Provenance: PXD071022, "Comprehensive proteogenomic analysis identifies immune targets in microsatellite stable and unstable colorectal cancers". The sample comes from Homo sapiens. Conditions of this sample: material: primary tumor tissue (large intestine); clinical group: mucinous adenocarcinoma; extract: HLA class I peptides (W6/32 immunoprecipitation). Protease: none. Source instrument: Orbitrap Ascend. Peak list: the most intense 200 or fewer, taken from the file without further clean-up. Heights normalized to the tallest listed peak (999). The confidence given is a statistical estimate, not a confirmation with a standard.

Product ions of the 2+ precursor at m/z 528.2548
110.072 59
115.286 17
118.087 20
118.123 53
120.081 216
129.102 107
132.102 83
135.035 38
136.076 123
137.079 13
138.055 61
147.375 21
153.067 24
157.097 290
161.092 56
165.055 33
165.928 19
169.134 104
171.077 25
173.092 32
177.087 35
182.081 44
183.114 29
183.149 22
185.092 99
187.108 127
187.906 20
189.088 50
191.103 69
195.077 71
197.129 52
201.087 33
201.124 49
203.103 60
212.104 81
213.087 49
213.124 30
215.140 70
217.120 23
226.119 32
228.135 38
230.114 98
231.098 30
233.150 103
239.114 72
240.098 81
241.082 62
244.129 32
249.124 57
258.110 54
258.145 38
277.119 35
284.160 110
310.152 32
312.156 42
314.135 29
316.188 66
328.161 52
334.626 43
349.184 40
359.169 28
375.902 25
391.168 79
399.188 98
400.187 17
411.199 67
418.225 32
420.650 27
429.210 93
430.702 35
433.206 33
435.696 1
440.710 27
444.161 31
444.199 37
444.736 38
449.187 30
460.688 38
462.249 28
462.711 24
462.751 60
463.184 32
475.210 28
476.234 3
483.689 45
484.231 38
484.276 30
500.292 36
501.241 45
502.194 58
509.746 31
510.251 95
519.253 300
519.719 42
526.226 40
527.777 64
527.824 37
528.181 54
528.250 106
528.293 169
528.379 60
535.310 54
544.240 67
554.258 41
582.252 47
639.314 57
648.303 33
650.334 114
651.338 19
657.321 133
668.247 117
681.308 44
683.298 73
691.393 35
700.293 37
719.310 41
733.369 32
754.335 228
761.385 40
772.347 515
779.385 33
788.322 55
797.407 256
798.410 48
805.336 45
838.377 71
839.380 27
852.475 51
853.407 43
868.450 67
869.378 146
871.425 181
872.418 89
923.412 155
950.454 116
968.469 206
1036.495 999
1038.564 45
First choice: SPVDIDTHTA 0.99
Theoretical neutral mass: 1054.4931 Da; Bond coverage: 8 of 9; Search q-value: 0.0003; Precursor neutral mass: 1054.495 Da; Stretches of unproven order: T9-A10
Peak assignments: 110.072 (H immonium), 157.097 (a2), 173.092 (y2-H2O), 185.092 (b2), 191.103 (y2), 284.160 (b3), 310.152 (y3-H2O), 312.156 (int. PVD), 328.161 (y3), 399.188 (b4), 400.187 (b4 isotope), 411.199 (y4-H2O), 429.210 (y4), 433.206 (b8++), 519.253 (p-H2O++), 526.226 (y5-H2O), 544.240 (y5), 639.314 (y6-H2O), 657.321 (y6), 754.335 (y7-H2O), 772.347 (y7), 853.407 (y8-H2O), 950.454 (y9-H2O), 968.469 (y9)